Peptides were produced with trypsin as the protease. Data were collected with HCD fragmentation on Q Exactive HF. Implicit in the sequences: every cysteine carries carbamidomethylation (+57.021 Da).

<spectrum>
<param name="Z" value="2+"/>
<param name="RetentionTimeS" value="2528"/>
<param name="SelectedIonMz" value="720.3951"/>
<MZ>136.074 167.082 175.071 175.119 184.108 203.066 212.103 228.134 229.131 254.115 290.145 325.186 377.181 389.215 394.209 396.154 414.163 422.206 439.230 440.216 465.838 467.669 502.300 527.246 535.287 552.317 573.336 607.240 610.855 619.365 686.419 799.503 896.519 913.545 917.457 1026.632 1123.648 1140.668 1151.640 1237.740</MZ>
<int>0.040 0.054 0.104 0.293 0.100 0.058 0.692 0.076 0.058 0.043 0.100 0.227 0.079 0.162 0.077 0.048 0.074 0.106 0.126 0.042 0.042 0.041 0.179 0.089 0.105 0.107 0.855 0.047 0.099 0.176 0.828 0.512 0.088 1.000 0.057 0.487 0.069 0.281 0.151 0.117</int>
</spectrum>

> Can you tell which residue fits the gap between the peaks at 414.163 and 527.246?
Gap of 113.083 observed, consistent with residue mass 113.084 for leucine or isoleucine (L/I).

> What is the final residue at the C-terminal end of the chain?
Arginine, written R.

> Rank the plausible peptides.
DSPNLNLIALVDR 99%

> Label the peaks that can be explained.
  175.119 y1
  290.145 y2
  389.215 y3
  502.300 y4
  573.336 y5
  686.419 y6
  799.503 y7
  913.545 y8
  1026.632 y9
  1140.668 y10
  619.365 y11(2+)
  203.066 b2
  414.163 b4
  527.246 b5
  896.519 y8-NH3
  1123.648 y10-NH3
  610.855 y11-NH3(2+)
  396.154 b4-H2O
  175.071 a2
  184.108 internal PN-CO
  212.103 internal PN
  228.134 internal NL
  325.186 internal PNL
  439.230 internal PNLN
  552.317 internal PNLNL